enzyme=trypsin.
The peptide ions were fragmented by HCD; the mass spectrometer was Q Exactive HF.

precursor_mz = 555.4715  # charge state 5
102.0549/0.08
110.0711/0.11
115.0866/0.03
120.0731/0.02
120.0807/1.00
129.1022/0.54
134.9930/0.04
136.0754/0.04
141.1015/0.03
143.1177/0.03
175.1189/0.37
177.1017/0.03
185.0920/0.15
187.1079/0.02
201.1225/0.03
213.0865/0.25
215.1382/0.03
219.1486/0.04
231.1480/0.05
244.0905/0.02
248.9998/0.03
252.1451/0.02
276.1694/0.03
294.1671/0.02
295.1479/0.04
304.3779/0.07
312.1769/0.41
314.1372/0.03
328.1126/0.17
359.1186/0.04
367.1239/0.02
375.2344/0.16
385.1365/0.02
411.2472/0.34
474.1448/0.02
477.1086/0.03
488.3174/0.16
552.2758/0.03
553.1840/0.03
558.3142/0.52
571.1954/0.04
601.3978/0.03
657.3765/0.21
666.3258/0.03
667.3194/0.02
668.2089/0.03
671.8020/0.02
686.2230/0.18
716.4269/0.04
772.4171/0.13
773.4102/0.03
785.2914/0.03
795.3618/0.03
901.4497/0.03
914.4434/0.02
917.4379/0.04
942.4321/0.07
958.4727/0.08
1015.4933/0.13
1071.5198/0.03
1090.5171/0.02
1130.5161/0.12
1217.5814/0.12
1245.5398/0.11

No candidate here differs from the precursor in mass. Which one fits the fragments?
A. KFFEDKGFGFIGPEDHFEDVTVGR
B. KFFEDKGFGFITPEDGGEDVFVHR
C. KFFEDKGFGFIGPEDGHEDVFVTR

B - KFFEDKGFGFITPEDGGEDVFVHR. How many b and y ions match? 4 for A, 12 for B and 5 for C.

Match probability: 0.99
Marked peaks:
175.1189 → y1+ +R
312.1769 → y2+ +H
411.2472 → y3+ +V
558.3142 → y4+ +F
657.3765 → y5+ +V
772.4171 → y6+ +D
901.4497 → y7+ +E
958.4727 → y8+ +G
1015.4933 → y9+ +G
1130.5161 → y10+ +D
276.1694 → b2+ +KF
552.2758 → b4+ +FE
294.1671 → y2-H2O+
295.1479 → y2-NH3+
215.1382 → int(IT)
244.0905 → int(GGE)
359.1186 → int(EDGG)
102.0549 → immonium E
110.0711 → immonium H
120.0807 → immonium F